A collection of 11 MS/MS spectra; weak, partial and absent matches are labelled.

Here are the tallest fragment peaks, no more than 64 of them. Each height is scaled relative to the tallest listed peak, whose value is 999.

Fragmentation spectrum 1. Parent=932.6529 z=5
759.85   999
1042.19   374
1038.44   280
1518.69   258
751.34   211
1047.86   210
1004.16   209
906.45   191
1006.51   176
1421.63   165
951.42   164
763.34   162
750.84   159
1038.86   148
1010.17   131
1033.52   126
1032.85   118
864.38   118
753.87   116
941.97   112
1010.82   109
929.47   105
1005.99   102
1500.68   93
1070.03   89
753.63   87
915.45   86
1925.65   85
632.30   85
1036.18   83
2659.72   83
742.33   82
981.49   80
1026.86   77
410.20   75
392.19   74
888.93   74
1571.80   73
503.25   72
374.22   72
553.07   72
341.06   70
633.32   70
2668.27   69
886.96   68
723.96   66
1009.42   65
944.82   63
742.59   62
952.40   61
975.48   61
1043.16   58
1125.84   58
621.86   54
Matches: unidentified
Precursor neutral mass: 4658.228 Da

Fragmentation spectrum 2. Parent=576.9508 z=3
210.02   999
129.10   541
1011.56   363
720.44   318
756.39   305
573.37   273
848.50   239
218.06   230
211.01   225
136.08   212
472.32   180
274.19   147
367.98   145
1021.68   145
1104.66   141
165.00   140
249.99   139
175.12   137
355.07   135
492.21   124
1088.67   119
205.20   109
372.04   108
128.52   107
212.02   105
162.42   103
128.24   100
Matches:
1) GC[+57.0215]ADGEKYQFTALLR: 99%
Formula: C75H117N21O24S | Explained intensity: 38% | Bonds covered: 7 of 14 | Precursor neutral mass: 1727.831 Da | Residues the ladder does not order: G1-C2, A3-K7, A12-L14
Fragment ions: [(175.12, "y1"), (472.32, "y4"), (573.37, "y5"), (720.44, "y6"), (848.50, "y7"), (1011.56, "y8"), (756.39, "y13 2+"), (218.06, "b2"), (136.08, "imm(Y)")]

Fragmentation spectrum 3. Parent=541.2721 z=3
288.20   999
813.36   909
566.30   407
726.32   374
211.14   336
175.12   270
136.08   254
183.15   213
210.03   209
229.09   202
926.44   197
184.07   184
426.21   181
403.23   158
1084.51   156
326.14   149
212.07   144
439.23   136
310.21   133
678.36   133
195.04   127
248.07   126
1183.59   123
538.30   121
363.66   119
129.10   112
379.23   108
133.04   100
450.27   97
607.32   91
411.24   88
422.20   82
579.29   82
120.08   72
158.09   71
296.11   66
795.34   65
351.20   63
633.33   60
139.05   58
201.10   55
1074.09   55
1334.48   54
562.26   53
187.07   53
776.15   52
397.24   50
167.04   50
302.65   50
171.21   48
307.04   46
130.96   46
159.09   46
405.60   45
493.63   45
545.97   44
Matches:
1) NNPLVSALSC[+57.0215]YDLR: 99%
Formula: C69H112N20O23S | Explained intensity: 75% | Bonds covered: 11 of 13 | Precursor neutral mass: 1620.794 Da | Residues the ladder does not order: S6-A7
Fragment ions: [(175.12, "y1"), (288.20, "y2"), (403.23, "y3"), (566.30, "y4"), (726.32, "y5"), (363.66, "y5 2+"), (813.36, "y6"), (926.44, "y7"), (1084.51, "y9"), (1183.59, "y10"), (229.09, "b2"), (326.14, "b3"), (439.23, "b4"), (538.30, "b5"), (158.09, "y1-NH3"), (795.34, "y6-H2O"), (212.07, "b2-NH3"), (422.20, "b4-NH3"), (607.32, "b6-H2O"), (678.36, "b7-H2O"), (201.10, "a2"), (411.24, "a4"), (183.15, "int. PL-CO"), (211.14, "int. PL"), (248.07, "int. SC[+57.0215]"), (310.21, "int. PLV"), (397.24, "int. PLVS"), (133.04, "imm(C(cam))"), (136.08, "imm(Y)")]

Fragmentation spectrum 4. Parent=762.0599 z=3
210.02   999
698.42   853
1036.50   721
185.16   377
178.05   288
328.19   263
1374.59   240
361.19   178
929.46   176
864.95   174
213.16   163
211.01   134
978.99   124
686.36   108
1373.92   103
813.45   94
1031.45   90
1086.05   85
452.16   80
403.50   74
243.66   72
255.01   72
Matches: none found
Precursor neutral mass: 2283.158 Da

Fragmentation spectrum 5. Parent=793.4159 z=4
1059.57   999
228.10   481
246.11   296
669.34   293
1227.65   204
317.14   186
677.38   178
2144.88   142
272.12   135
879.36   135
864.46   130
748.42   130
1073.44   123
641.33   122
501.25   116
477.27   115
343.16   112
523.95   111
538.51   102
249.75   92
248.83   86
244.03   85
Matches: unidentified
Precursor neutral mass: 3169.634 Da

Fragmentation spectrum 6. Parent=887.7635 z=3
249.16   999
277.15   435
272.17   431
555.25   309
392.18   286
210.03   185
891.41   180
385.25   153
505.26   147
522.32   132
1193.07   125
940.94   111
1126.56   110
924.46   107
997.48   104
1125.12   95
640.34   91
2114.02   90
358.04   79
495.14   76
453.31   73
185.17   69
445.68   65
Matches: no peptide assigned
Precursor neutral mass: 2660.269 Da

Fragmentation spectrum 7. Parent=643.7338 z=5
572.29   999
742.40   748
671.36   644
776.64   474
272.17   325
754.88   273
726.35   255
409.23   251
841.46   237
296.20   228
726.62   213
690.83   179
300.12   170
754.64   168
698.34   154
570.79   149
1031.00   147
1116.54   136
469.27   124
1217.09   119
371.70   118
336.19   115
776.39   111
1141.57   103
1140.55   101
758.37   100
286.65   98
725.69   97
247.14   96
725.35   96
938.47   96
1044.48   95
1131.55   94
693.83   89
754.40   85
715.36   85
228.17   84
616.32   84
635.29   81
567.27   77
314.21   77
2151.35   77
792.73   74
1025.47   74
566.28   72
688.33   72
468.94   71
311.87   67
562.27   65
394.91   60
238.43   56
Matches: no peptide assigned
Precursor neutral mass: 3213.633 Da

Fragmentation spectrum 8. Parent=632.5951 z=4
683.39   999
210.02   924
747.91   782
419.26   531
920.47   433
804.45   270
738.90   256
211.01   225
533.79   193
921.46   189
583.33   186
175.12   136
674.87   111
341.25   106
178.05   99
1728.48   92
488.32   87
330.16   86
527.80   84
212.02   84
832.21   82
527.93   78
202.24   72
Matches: unidentified
Precursor neutral mass: 2526.351 Da

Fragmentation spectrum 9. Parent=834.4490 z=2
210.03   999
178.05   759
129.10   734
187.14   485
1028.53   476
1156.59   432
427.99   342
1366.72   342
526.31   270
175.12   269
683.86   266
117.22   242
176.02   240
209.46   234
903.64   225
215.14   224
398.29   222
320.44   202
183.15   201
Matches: no peptide assigned
Precursor neutral mass: 1666.883 Da

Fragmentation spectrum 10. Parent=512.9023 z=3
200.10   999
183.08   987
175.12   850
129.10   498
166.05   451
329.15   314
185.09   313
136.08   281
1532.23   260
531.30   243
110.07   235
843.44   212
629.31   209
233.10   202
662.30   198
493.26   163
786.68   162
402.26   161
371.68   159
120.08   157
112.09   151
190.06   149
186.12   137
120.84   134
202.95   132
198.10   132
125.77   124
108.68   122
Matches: none found
Precursor neutral mass: 1535.685 Da

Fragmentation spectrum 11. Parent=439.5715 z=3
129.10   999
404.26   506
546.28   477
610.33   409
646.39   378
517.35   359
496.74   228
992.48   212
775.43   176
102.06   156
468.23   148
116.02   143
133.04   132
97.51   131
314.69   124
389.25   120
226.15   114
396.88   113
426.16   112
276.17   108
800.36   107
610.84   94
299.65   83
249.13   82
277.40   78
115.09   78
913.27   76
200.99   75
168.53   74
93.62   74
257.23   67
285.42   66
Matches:
1) PKVGC[+57.0215]EEITRK: 99%
Formula: C55H97N17O18S | Explained intensity: 76% | Bonds covered: 8 of 10 | Precursor neutral mass: 1315.693 Da | Residues the ladder does not order: T9-K11
Fragment ions: [(404.26, "y3"), (517.35, "y4"), (646.39, "y5"), (775.43, "y6"), (468.23, "y7 2+"), (992.48, "y8"), (496.74, "y8 2+"), (546.28, "y9 2+"), (610.33, "y10 2+"), (226.15, "b2"), (800.36, "b7"), (129.10, "y1-H2O"), (314.69, "y5-H2O 2+"), (102.06, "imm(E)"), (133.04, "imm(C(cam))"), (610.84, "y10 2+ M+1")]

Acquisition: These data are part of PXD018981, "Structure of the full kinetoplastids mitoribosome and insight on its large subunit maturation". Organisms in this study: Leishmania tarentolae and Trypanosoma cruzi cruzi. Instrument | Q Exactive.